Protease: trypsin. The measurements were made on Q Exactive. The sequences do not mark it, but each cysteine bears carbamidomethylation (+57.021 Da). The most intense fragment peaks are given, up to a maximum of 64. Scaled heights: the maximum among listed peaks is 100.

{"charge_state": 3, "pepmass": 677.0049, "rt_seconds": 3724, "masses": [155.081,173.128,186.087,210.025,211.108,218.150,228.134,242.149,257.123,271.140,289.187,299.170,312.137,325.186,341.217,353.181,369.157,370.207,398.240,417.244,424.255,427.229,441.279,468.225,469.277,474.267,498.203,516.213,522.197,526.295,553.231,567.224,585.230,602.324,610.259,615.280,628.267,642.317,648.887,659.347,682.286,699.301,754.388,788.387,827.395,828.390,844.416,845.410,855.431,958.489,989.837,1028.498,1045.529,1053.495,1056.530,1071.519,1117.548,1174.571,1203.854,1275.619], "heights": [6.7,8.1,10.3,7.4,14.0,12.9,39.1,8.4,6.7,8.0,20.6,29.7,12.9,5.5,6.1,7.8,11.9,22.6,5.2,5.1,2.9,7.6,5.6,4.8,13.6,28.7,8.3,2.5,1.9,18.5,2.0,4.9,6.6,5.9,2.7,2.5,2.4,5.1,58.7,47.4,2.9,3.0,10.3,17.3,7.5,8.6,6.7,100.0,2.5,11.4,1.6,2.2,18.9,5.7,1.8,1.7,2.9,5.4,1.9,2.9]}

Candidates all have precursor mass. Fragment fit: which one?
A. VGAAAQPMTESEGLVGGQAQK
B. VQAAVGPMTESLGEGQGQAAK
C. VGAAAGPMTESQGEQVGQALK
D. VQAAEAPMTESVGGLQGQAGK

B, i.e. VQAAVGPMTESLGEGQGQAAK. Number of matched b and y ions: 5 for A, 20 for B, 4 for C and 3 for D.

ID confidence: 99%
Fragment matches: {"155.08": "int. GP", "186.09": "int. GQ", "211.11": "b(2)-NH3", "218.15": "y(2)", "228.13": "b(2)", "242.15": "int. AAV", "257.12": "int. GQA", "271.14": "int. QAA", "289.19": "y(3)", "299.17": "b(3)", "325.19": "int. AVGP", "353.18": "b(4)-NH3", "370.21": "b(4)", "417.24": "y(4)", "441.28": "a(5)", "469.28": "b(5)", "474.27": "y(5)", "526.30": "b(6)", "602.32": "y(6)", "642.32": "y(7)-NH3", "659.35": "y(7)", "754.39": "b(8)", "788.39": "y(8)", "827.40": "y(9)-H2O", "828.39": "y(9)-NH3", "845.41": "y(9)", "855.43": "b(9)", "958.49": "y(10)", "1028.50": "y(11)-NH3", "1045.53": "y(11)", "1053.50": "b(11)-H2O", "1071.52": "b(11)", "1174.57": "y(12)", "1275.62": "y(13)"}